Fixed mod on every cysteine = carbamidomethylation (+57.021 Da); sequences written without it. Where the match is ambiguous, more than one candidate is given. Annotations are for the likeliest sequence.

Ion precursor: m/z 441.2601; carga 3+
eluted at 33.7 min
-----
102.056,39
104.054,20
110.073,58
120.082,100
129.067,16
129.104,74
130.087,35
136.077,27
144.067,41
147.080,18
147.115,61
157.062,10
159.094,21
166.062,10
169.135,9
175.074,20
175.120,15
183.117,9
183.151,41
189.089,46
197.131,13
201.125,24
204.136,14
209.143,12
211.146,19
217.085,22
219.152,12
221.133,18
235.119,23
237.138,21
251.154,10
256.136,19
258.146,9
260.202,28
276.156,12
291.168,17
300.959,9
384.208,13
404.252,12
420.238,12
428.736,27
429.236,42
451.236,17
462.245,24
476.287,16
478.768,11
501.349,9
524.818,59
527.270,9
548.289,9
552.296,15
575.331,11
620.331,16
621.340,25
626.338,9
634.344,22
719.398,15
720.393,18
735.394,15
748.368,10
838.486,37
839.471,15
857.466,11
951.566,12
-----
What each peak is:
y1 +K: 147.115
y2 +I: 260.202
y4 +LQ: 501.349
y7 +AEH: 838.486
y8 +L: 951.566
y8(2+): 476.287
y9(2+) +P: 524.818
b2 +SS: 175.074
y1-H2O: 129.104
y1-NH3: 130.087
b2-H2O: 157.062
b3-H2O: 256.136
a2: 147.080
int. LAEH: 451.236
int. PLAEH: 548.289
immonium E: 102.056
immonium H: 110.073
Assignment: SSVPLAEHLQIK
Probability: 99%
Modifications: none
Elemental formula: C59H100N16O18
Calculated monoisotopic mass: 1320.7402 Da
Bonds covered: 7 of 11
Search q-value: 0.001
Protein's organism: Homo sapiens
Measured neutral mass: 1320.758 Da
Peptide ends: one end was not made by the enzyme
Stretches of unproven order: A6-H8, L9-Q10

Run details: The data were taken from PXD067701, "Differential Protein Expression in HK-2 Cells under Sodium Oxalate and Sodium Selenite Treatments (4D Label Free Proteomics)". Organism of origin: Homo sapiens. Sample details: strain: HK-2; material: cells; treatment: sodium oxalate. Digestion of the proteins employed trypsin. Run on Q Exactive, fragmented with HCD.